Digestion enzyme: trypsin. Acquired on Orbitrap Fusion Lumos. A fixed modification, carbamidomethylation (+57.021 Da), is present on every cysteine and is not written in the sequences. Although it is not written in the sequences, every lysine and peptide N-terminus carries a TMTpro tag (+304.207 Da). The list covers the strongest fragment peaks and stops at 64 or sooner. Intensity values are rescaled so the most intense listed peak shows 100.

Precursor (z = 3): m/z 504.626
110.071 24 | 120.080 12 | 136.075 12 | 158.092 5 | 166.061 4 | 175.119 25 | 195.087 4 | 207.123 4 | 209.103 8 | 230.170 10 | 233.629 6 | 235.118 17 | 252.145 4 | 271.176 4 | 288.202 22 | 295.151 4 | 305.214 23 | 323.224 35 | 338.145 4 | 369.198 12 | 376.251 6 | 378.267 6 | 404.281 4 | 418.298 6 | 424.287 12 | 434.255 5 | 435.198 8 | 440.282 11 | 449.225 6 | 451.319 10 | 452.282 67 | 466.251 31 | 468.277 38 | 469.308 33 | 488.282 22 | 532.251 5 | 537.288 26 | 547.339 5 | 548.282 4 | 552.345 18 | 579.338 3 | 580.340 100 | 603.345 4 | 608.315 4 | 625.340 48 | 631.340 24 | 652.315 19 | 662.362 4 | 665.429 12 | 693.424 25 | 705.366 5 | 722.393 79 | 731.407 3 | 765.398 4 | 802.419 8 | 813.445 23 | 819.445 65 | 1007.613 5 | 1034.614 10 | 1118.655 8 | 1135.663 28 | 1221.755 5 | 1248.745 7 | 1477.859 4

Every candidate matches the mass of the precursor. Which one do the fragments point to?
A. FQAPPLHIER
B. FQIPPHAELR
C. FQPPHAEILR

Pick B, FQIPPHAELR.

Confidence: very high
What each peak is:
y1: 175.119
y2: 288.202
y4: 488.282
y5: 625.340
y6: 722.393
y7: 819.445
b1: 452.282
b2: 580.340
b3: 693.424
y1-NH3: 158.092
y2-NH3: 271.176
y5-NH3: 608.315
y6-NH3: 705.366
y7-NH3: 802.419
a1: 424.287
a2: 552.345
a3: 665.429
int. PH-CO: 207.123
int. HA: 209.103
int. PH: 235.118
int. HAE: 338.145
int. PHAE: 435.198
int. PPHAE: 532.251
int. PHAEL: 548.282
immonium H: 110.071
immonium F: 120.080
intact tag: 305.214